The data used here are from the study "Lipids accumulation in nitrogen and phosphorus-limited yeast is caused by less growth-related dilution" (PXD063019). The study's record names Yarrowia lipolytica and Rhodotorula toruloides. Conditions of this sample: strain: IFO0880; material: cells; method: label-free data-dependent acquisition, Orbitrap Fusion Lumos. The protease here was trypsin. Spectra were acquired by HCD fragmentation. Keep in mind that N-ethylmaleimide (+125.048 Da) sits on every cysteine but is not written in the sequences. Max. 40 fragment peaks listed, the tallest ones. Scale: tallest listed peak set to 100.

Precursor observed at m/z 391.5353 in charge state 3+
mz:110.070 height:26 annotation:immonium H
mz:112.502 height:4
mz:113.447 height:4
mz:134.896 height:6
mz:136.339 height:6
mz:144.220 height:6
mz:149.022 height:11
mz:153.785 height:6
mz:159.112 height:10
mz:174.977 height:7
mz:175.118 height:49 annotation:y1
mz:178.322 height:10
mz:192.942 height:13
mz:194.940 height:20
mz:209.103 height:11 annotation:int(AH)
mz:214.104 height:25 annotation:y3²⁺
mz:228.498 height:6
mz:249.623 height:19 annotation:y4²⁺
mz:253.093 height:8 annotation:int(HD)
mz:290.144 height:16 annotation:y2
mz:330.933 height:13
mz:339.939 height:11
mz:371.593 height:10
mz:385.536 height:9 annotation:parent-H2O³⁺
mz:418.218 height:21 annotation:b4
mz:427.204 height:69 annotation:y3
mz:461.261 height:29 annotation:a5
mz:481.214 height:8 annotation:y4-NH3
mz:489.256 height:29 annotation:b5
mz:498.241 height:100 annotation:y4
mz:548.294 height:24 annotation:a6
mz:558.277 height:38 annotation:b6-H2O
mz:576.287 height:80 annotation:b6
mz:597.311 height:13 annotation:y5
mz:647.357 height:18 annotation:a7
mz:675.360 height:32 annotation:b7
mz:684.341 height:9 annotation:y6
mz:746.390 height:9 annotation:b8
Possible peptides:
* RFGGASVAHDR - very strong
Molecular formula: C49H77N19O15
Calculated mass: 1171.5847 Da
Precursor mass error: -0.5 ppm
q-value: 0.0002
Stretches of unproven order: R1-G4